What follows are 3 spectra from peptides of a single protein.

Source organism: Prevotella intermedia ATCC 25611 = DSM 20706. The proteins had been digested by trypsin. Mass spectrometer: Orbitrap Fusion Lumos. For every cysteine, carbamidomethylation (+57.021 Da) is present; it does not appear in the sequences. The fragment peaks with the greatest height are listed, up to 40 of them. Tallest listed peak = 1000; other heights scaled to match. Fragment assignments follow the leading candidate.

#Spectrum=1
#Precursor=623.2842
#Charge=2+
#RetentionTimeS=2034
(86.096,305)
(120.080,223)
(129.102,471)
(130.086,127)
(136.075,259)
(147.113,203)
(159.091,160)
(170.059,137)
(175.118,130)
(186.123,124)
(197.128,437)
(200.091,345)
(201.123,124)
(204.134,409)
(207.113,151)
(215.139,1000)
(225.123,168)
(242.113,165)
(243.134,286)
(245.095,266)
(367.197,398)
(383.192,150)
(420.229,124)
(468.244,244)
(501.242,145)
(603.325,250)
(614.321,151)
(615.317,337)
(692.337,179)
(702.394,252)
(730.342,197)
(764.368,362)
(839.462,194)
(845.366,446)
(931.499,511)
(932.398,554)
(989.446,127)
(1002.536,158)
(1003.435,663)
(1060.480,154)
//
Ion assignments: 147.11 -> y1+, 204.13 -> y2+, 367.20 -> y3+, 468.24 -> y4+, 615.32 -> y5+, 730.34 -> y6+, 845.37 -> y7+, 932.40 -> y8+, 1003.44 -> y9+, 243.13 -> b2+, 129.10 -> y1-H2O+, 130.09 -> y1-NH3+, 186.12 -> y2-H2O+, 225.12 -> b2-H2O+, 383.19 -> b4-H2O+, 215.14 -> a2+, 86.10 -> imm L/I, 120.08 -> imm F, 136.08 -> imm Y
Call: ELASDDFTYGK (prob. 99%)

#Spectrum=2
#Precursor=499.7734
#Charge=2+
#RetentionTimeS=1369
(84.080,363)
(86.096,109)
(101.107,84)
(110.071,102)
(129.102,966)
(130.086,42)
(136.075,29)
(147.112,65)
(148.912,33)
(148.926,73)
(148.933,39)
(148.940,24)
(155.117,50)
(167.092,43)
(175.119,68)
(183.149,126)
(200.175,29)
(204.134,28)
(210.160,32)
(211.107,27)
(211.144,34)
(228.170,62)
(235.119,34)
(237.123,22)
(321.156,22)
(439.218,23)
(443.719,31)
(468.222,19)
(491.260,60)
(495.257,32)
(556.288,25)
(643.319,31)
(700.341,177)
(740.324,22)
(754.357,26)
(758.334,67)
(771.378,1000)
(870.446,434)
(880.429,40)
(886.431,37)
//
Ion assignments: 175.12 -> y1+, 556.29 -> y4+, 643.32 -> y5+, 700.34 -> y6+, 771.38 -> y7+, 870.45 -> y8+, 228.17 -> b2+, 321.16 -> y2-NH3+, 468.22 -> y3-NH3+, 754.36 -> y7-NH3+, 210.16 -> b2-H2O+, 211.14 -> b2-NH3+, 101.11 -> a1+, 200.18 -> a2+, 491.26 -> precursor-NH3++, 84.08 -> imm K-NH3, 136.08 -> imm Y
Call: KVAGSAFYR (prob. 99%)

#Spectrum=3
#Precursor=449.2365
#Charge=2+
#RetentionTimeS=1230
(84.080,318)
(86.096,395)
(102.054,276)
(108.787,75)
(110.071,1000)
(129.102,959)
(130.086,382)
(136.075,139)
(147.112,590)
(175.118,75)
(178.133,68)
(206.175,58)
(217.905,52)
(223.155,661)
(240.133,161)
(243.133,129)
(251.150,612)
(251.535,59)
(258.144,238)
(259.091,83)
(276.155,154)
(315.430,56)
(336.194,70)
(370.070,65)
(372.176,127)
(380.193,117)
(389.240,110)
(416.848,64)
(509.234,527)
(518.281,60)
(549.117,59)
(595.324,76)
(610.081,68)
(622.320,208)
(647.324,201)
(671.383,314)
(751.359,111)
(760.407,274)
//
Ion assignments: 147.11 -> y1+, 276.16 -> y2+, 389.24 -> y3+, 518.28 -> y4+, 647.32 -> y5+, 760.41 -> y6+, 251.15 -> b2+, 380.19 -> b3+, 509.23 -> b4+, 622.32 -> b5+, 751.36 -> b6+, 129.10 -> y1-H2O+, 130.09 -> y1-NH3+, 258.14 -> y2-H2O+, 223.16 -> a2+, 243.13 -> int(IE), 259.09 -> int(EE), 372.18 -> int(IEE), 84.08 -> imm K-NH3, 86.10 -> imm L/I, 102.05 -> imm E, 110.07 -> imm H
Call: HIEEIEK (prob. 99%)

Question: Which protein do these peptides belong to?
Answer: Lipoyl synthase (lipA, A0A2M8TQ23).

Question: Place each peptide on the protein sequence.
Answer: KVAGSAFYR (132-140), HIEEIEK (220-226), ELASDDFTYGK (227-237).

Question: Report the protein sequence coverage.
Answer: That is 27 of 607 residues, so 4%.